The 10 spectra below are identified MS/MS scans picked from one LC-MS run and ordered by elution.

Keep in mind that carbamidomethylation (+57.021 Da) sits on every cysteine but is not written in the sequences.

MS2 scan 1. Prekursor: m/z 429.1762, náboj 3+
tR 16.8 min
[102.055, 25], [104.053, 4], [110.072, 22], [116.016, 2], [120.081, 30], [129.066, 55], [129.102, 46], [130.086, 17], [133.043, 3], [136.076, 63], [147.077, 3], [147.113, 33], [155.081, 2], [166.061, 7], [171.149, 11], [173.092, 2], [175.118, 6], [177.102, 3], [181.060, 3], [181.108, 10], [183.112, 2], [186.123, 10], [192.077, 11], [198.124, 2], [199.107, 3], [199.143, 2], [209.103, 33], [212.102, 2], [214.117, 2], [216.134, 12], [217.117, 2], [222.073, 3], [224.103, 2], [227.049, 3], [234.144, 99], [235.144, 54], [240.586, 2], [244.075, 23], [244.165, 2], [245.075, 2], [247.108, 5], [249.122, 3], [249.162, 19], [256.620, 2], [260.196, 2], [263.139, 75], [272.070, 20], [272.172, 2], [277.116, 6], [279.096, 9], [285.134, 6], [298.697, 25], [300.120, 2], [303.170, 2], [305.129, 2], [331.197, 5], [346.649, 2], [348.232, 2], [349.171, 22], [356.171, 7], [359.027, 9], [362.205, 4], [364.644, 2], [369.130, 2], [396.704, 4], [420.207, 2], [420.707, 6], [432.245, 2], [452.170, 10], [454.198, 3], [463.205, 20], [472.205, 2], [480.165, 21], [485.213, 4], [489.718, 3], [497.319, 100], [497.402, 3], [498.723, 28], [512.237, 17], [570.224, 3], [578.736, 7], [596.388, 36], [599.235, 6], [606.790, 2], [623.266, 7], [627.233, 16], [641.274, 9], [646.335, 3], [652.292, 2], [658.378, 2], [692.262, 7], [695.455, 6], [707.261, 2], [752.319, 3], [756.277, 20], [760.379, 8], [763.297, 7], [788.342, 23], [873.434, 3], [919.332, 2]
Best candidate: ECAHFEYDSK
Certainty: 0.99
Elemental formula: C55H76N14O20S
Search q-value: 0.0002
Order not shown by the fragments: none
What each peak is: 102.055 [a1], 110.072 [imm(H)], 120.081 [imm(F)], 129.102 [y1-H2O], 130.086 [y1-NH3], 133.043 [imm(C(cam))], 136.076 [imm(Y)], 147.113 [y1], 181.108 [internal AH-CO], 209.103 [internal AH], 216.134 [y2-H2O], 217.117 [y2-NH3], 234.144 [y2], 240.586 [b4-H2O++], 249.122 [internal FE-CO], 256.620 [y4++], 272.070 [b2-H2O], 277.116 [internal FE], 279.096 [internal YD], 285.134 [internal HF], 349.171 [y3], 356.171 [internal AHF], 369.130 [internal CAH], 454.198 [y7-H2O++], 463.205 [y7++], 480.165 [b4-H2O], 485.213 [internal AHFE], 489.718 [y8-H2O++], 498.723 [y8++], 512.237 [y4], 570.224 [y9-NH3++], 578.736 [y9++], 623.266 [y5-H2O], 627.233 [b5-H2O], 641.274 [y5], 756.277 [b6-H2O], 788.342 [y6], 919.332 [b7-H2O]
Likely co-fragmented peptide: YVVPKPR, charge 2, m/z 429.76; its peaks: 175.118 [y1], 263.139 [b2], 272.172 [y2], 362.205 [b3], 497.319 [y4], 596.388 [y5], 695.455 [y6]

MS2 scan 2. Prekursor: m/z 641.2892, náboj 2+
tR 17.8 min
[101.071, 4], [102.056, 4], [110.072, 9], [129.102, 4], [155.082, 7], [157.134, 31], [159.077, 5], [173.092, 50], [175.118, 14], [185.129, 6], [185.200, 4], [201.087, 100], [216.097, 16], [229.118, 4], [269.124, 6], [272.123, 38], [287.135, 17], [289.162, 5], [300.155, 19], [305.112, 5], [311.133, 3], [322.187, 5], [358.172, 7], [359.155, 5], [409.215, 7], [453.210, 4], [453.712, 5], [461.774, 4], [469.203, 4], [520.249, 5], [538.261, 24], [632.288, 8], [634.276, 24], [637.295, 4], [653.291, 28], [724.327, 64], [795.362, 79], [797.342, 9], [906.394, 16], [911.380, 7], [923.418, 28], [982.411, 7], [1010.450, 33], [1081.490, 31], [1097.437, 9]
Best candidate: ALDANYSEENR
Certainty: 0.99
Elemental formula: C52H80N16O22
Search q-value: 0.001
Order not shown by the fragments: A1-L2, S7-E9
What each peak is: 102.056 [imm(E)], 157.134 [a2], 175.118 [y1], 185.129 [b2], 289.162 [y2], 300.155 [b3], 632.288 [parent-H2O++], 634.276 [y5], 797.342 [y6], 911.380 [y7], 982.411 [y8], 1097.437 [y9]

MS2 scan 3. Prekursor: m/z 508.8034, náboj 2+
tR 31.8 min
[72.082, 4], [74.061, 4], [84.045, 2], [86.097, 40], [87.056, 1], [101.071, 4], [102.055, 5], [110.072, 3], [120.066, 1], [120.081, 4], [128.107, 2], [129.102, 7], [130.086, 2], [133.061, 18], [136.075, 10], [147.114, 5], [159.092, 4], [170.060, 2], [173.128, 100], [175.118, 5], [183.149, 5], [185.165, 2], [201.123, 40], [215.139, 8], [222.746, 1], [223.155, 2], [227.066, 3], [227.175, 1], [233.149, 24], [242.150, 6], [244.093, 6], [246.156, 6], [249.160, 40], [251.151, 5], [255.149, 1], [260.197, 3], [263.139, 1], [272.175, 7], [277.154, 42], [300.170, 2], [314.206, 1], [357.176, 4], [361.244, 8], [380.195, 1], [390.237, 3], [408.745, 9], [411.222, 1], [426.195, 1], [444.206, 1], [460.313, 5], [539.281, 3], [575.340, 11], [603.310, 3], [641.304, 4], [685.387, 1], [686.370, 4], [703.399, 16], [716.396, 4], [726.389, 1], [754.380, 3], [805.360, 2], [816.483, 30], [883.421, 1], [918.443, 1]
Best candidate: TVIQDVTLK
Certainty: 0.99
Elemental formula: C45H81N11O15
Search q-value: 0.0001
Order not shown by the fragments: T1-V2
What each peak is: 72.082 [imm(V)], 74.061 [a1], 84.045 [imm(Q-NH3)], 86.097 [imm(L/I)], 101.071 [imm(Q)], 129.102 [y1-H2O], 130.086 [y1-NH3], 147.114 [y1], 173.128 [a2], 201.123 [b2], 215.139 [internal TL], 242.150 [internal IQ], 244.093 [internal QD], 260.197 [y2], 314.206 [b3], 357.176 [internal IQD], 361.244 [y3], 408.745 [y7++], 444.206 [internal QDVT], 460.313 [y4], 539.281 [b5-H2O], 575.340 [y5], 685.387 [y6-H2O], 686.370 [y6-NH3], 703.399 [y6], 816.483 [y7]

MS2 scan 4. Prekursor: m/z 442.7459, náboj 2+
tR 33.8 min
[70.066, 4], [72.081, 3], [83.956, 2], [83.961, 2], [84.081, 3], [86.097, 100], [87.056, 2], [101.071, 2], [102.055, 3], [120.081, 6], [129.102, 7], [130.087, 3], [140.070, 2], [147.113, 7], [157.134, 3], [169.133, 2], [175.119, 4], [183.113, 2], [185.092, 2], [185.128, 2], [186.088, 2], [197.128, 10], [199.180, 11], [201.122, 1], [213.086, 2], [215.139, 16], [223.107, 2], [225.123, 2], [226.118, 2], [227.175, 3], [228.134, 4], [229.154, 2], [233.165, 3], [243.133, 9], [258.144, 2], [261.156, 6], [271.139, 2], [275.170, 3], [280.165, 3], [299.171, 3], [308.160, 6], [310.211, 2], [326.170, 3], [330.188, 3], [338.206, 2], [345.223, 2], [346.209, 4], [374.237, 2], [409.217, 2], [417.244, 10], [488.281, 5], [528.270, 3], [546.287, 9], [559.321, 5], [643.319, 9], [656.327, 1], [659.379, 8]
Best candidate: [-17.0265]-QTLANLNK
Certainty: 0.99
Elemental formula: C38H65N11O13
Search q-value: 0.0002
Order not shown by the fragments: Q1-T2
What each peak is: 84.081 [imm(K-NH3)], 86.097 [imm(L/I)], 87.056 [imm(N)], 101.071 [imm(Q)], 129.102 [y1-H2O], 130.087 [y1-NH3], 147.113 [y1], 157.134 [internal LA-CO], 185.092 [a2], 185.128 [internal LA], 186.088 [internal AN], 197.128 [internal TL-H2O], 213.086 [b2], 215.139 [internal TL], 228.134 [internal NL], 261.156 [y2], 280.165 [y5++], 299.171 [internal LAN], 308.160 [b3-H2O], 326.170 [b3], 374.237 [y3], 488.281 [y4], 559.321 [y5]

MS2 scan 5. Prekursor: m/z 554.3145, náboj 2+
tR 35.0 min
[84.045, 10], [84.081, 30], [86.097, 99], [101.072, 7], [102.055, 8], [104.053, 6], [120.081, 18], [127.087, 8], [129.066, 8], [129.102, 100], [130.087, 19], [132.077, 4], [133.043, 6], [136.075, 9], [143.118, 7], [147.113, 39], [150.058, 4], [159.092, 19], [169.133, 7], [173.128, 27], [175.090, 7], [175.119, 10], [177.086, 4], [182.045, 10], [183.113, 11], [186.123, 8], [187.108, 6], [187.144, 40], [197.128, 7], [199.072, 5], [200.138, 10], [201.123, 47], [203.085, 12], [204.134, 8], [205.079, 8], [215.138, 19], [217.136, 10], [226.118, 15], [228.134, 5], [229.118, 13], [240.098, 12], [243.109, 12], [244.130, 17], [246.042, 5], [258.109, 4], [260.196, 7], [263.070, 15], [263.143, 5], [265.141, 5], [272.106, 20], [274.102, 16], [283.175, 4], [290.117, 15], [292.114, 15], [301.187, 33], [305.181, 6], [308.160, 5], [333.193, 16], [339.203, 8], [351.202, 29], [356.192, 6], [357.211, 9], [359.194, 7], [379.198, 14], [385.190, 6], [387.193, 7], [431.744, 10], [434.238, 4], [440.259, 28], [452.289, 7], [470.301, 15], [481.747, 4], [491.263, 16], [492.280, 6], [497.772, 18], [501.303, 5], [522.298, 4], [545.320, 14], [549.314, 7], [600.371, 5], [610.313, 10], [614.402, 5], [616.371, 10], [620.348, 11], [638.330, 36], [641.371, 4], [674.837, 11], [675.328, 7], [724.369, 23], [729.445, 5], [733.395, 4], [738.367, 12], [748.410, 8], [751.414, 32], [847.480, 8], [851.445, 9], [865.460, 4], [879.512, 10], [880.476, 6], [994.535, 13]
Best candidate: LDKLFGTWK
Certainty: 0.99
Elemental formula: C54H82N12O13
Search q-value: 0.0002
Order not shown by the fragments: none
What each peak is: 84.081 [imm(K-NH3)], 86.097 [imm(L/I)], 120.081 [imm(F)], 129.102 [y1-H2O], 130.087 [y1-NH3], 147.113 [y1], 159.092 [imm(W)], 201.123 [a2], 229.118 [b2], 333.193 [y2], 339.203 [b3-H2O], 357.211 [b3], 431.744 [y7-NH3++], 434.238 [y3], 440.259 [y7++], 452.289 [b4-H2O], 470.301 [b4], 491.263 [y4], 497.772 [y8++], 638.330 [y5], 733.395 [y6-H2O], 751.414 [y6], 879.512 [y7], 994.535 [y8]

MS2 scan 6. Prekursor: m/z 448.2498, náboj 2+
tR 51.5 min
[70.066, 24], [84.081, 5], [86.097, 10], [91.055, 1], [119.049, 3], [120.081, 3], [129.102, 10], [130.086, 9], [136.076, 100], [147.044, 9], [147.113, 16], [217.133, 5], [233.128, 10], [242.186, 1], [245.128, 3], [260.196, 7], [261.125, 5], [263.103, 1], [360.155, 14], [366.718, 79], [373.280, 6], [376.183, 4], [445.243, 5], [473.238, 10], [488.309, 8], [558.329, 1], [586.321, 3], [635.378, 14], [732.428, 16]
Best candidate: YPFDILK
Certainty: 0.99
Elemental formula: C45H66N8O11
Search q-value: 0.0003
Order not shown by the fragments: none
What each peak is: 70.066 [imm(P)], 84.081 [imm(K-NH3)], 86.097 [imm(L/I)], 120.081 [imm(F)], 129.102 [y1-H2O], 130.086 [y1-NH3], 136.076 [imm(Y)], 147.113 [y1], 217.133 [internal PF-CO], 233.128 [a2], 242.186 [y2-H2O], 245.128 [internal PF], 260.196 [y2], 261.125 [b2], 263.103 [internal FD], 360.155 [internal PFD], 366.718 [y6++], 373.280 [y3], 473.238 [internal PFDI], 488.309 [y4], 586.321 [internal PFDIL], 635.378 [y5], 732.428 [y6]

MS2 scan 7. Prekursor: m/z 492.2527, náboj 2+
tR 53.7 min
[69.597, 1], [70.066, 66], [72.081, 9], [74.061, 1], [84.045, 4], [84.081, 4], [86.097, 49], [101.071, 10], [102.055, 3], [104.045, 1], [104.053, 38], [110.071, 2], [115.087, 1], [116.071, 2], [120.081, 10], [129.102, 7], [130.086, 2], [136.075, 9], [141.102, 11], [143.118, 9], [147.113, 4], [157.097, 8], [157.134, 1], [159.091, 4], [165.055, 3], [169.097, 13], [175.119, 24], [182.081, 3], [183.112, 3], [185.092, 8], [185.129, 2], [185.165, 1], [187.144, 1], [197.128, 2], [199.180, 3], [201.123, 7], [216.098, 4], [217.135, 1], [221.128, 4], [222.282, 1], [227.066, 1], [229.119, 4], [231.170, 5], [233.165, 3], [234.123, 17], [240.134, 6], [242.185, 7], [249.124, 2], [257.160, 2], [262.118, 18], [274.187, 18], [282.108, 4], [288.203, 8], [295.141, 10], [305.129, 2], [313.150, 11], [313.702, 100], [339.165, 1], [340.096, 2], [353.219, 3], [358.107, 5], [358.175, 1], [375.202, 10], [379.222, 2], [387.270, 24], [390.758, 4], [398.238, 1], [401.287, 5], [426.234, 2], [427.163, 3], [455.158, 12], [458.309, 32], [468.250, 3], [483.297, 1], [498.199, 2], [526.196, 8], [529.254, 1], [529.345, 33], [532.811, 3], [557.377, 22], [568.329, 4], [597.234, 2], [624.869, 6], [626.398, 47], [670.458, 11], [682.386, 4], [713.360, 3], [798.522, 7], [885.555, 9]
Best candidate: [-17.0265]-QDMPAALVR
Certainty: 0.99
Elemental formula: C42H70N12O13S
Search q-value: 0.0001
Order not shown by the fragments: Q1-D2
What each peak is: 70.066 [imm(P)], 72.081 [imm(V)], 84.045 [a1], 86.097 [imm(L/I)], 101.071 [imm(Q)], 104.053 [imm(M)], 141.102 [internal PA-CO], 157.134 [internal AL-CO], 169.097 [internal PA], 175.119 [y1], 185.129 [internal AL], 227.066 [b2], 240.134 [internal PAA], 257.160 [y2-NH3], 274.187 [y2], 313.702 [y6++], 340.096 [b3-H2O], 353.219 [internal PAAL], 358.107 [b3], 379.222 [y7++], 387.270 [y3], 427.163 [a4], 455.158 [b4], 458.309 [y4], 498.199 [a5], 526.196 [b5], 529.345 [y5], 597.234 [b6], 626.398 [y6]

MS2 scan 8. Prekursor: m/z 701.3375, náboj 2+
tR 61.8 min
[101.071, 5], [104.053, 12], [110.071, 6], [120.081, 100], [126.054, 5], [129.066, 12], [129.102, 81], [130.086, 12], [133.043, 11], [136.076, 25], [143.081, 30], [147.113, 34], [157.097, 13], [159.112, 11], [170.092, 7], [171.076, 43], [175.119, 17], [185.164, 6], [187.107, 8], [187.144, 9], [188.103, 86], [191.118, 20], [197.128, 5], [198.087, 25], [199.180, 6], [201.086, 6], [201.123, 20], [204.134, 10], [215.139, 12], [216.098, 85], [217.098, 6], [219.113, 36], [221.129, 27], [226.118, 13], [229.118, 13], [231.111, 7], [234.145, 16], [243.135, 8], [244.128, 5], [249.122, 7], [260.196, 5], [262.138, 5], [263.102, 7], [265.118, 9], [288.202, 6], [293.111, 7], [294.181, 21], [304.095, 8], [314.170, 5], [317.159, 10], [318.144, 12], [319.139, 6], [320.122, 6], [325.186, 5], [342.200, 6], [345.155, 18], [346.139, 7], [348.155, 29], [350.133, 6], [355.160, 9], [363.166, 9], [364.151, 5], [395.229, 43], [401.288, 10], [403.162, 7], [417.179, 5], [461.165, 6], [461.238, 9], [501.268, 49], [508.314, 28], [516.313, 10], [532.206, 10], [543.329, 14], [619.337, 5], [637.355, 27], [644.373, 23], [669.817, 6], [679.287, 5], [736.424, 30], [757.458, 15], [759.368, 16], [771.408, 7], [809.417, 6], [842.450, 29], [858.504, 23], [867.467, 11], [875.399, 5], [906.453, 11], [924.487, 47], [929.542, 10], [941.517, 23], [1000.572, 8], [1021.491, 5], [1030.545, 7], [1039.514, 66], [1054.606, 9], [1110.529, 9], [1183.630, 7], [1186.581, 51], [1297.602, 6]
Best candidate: NTFDGMVEITFK
Certainty: 0.99
Elemental formula: C63H96N14O20S
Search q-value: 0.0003
Order not shown by the fragments: N1-T2
What each peak is: 104.053 [imm(M)], 120.081 [imm(F)], 129.102 [y1-H2O], 130.086 [y1-NH3], 147.113 [y1], 187.144 [internal IT-CO], 188.103 [a2], 197.128 [internal IT-H2O], 198.087 [b2-H2O], 201.123 [internal VE-CO], 215.139 [internal IT], 216.098 [b2], 221.129 [internal TF-CO], 229.118 [internal VE], 231.111 [internal TF-H2O], 243.135 [internal EI], 249.122 [internal TF], 263.102 [internal FD], 294.181 [y2], 304.095 [internal DGM], 320.122 [internal FDG], 342.200 [internal VEI], 345.155 [b3-H2O], 346.139 [b3-NH3], 363.166 [b3], 364.151 [internal TFD], 395.229 [y3], 403.162 [internal DGMV], 417.179 [internal GMVE], 461.165 [b4-NH3], 508.314 [y4], 637.355 [y5], 736.424 [y6], 867.467 [y7], 924.487 [y8], 1039.514 [y9], 1186.581 [y10]
Likely co-fragmented peptide: LKQEYFMCAATLQDIIR, charge 3, m/z 700.69; its peaks: 175.119 [y1], 288.202 [y2], 401.288 [y3], 516.313 [y4], 644.373 [y5], 757.458 [y6], 809.417 [b6], 858.504 [y7], 929.542 [y8], 1000.572 [y9]

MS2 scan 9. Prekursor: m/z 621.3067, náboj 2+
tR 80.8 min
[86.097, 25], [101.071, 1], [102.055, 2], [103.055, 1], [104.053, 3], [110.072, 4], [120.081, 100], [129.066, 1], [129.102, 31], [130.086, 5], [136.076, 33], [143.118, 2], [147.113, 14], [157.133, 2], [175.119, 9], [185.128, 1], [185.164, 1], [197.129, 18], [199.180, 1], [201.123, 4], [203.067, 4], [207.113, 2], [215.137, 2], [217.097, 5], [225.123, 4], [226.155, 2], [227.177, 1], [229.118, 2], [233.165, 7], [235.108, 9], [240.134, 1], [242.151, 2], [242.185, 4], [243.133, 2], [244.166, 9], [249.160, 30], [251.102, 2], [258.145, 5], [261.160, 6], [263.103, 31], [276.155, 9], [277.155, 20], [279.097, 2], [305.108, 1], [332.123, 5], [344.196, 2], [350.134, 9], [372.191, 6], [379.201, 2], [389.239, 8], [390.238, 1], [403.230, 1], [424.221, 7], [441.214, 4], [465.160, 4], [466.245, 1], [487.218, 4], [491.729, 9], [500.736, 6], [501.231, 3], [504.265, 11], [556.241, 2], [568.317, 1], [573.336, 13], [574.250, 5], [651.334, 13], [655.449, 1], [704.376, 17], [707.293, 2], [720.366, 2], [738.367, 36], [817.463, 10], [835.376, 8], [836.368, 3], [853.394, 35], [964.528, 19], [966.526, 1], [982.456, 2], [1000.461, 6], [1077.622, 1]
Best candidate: QIFDSFDLEK
Certainty: 0.99
Elemental formula: C57H84N12O19
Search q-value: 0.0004
Order not shown by the fragments: Q1-I2
What each peak is: 86.097 [imm(L/I)], 101.071 [a1], 102.055 [imm(E)], 120.081 [imm(F)], 129.102 [y1-H2O], 130.086 [y1-NH3], 147.113 [y1], 201.123 [internal DL-CO], 203.067 [internal DS], 207.113 [internal SF-CO], 215.137 [internal LE-CO], 217.097 [internal SF-H2O], 225.123 [b2-NH3], 229.118 [internal DL], 233.165 [internal IF-CO], 235.108 [internal SF], 242.151 [b2], 243.133 [internal LE], 258.145 [y2-H2O], 261.160 [internal IF], 263.103 [internal FD], 276.155 [y2], 332.123 [internal FDS-H2O], 350.134 [internal FDS], 372.191 [b3-NH3], 389.239 [y3], 465.160 [internal DSFD], 487.218 [b4-NH3], 491.729 [y8-H2O++], 500.736 [y8++], 504.265 [y4], 574.250 [b5-NH3], 651.334 [y5], 738.367 [y6], 836.368 [y7-NH3], 853.394 [y7], 982.456 [y8-H2O], 1000.461 [y8]
Likely co-fragmented peptide: YLFLMGLLDR, charge 2, m/z 620.84; its peaks: 175.119 [y1], 277.155 [b2], 403.230 [y3], 424.221 [b3], 573.336 [y5], 704.376 [y6], 817.463 [y7], 964.528 [y8]

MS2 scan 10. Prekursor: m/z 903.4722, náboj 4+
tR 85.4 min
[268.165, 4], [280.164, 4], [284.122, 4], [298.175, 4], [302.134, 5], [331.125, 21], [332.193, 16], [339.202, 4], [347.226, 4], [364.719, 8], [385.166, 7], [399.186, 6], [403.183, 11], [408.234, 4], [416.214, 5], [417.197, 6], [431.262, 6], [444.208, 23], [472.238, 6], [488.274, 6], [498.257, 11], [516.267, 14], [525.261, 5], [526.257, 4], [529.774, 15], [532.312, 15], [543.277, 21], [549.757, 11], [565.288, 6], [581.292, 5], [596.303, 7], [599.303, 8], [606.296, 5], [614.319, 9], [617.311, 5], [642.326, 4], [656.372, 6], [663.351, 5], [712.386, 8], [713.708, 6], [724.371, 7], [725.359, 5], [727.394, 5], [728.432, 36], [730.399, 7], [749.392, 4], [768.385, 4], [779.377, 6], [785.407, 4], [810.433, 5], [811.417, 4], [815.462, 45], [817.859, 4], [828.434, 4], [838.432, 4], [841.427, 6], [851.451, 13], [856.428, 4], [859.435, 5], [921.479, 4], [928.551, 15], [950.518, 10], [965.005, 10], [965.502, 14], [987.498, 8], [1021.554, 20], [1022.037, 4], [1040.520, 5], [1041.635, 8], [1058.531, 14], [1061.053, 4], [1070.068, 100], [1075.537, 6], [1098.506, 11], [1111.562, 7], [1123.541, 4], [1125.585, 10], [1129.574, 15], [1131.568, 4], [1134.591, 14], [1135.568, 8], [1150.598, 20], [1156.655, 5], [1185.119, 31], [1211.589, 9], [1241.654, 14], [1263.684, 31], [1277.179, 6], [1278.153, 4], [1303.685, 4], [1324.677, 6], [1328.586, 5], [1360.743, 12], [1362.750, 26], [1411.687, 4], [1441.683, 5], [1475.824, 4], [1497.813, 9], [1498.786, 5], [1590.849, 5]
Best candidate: VSDTITLEQAALTEPLSCLAHGFDIISPVTVGQK
Certainty: 0.99
Elemental formula: C159H260N40O53S
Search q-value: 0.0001
Order not shown by the fragments: V1-D3, C18-A20, G22-F23, P28-V29, G32-K34
What each peak is: 280.164 [internal PLS-H2O], 284.122 [b3-H2O], 298.175 [internal PLS], 302.134 [b3], 332.193 [y3], 364.719 [y7++], 385.166 [b4-H2O], 403.183 [b4], 408.234 [y8++], 417.197 [internal SDTI], 431.262 [y4], 472.238 [internal TLEQ], 488.274 [a5], 498.257 [b5-H2O], 516.267 [b5], 532.312 [y5], 599.303 [b6-H2O], 617.311 [b6], 642.326 [internal PLSCLA], 712.386 [b7-H2O], 713.708 [y20+++], 728.432 [y7], 730.399 [b7], 749.392 [y14++], 815.462 [y8], 841.427 [b8-H2O], 859.435 [b8], 921.479 [y17++], 928.551 [y9], 965.005 [y18++], 965.502 [y18++ iso1], 987.498 [b9], 1021.554 [y19++], 1040.520 [b10-H2O], 1041.635 [y10], 1058.531 [b10], 1061.053 [y20-H2O++], 1070.068 [y20++], 1111.562 [b11-H2O], 1125.585 [y21-H2O++], 1129.574 [b11], 1134.591 [y21++], 1156.655 [y11], 1185.119 [y22++], 1241.654 [y23++], 1277.179 [y24++], 1303.685 [y25-H2O++], 1360.743 [y13], 1497.813 [y14]

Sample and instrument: The sample material stems from Psylliodes chrysocephalus. Recorded for this sample: material: whole body, adult females (pool of 4). For digestion, trypsin was used. Spectra from Q Exactive, fragmentation method HCD.